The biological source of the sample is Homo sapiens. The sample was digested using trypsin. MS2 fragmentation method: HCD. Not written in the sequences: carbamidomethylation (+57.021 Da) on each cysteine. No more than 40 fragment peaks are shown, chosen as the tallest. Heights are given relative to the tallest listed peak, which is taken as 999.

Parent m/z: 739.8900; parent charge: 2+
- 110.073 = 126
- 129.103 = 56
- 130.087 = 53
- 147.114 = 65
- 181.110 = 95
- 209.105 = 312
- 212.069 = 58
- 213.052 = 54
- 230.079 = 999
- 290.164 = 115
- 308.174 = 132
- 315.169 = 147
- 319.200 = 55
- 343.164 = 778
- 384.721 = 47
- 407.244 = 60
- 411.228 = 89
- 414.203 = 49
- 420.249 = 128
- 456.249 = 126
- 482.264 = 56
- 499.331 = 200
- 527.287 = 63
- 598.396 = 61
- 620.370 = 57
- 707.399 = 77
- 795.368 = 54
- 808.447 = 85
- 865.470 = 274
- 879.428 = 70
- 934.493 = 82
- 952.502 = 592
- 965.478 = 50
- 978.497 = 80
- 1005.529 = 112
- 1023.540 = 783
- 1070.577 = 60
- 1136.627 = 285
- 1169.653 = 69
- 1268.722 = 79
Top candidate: DNLLASGTSSLTATK - fairly confident, 90%
Modifications: none
Monoisotopic mass: 1477.7624 Da
Mass error: +2.1 ppm
Bonds covered: 11 of 14
Observed mass: 1477.765 Da
Order taken from the database: D1-N2, S10-L11, A13-T14
Ions assigned: y1-H2O at 129.103 | y1-NH3 at 130.087 | y1 at 147.114 | b2-H2O at 212.069 | b2-NH3 at 213.052 | b2 at 230.079 | a3 at 315.169 | y3 at 319.200 | b3 at 343.164 | y4 at 420.249 | b4 at 456.249 | b5 at 527.287 | y6 at 620.370 | y7 at 707.399 | y8 at 808.447 | y9 at 865.470 | y10-H2O at 934.493 | y10 at 952.502 | y11-H2O at 1005.529 | y11 at 1023.540 | y12 at 1136.627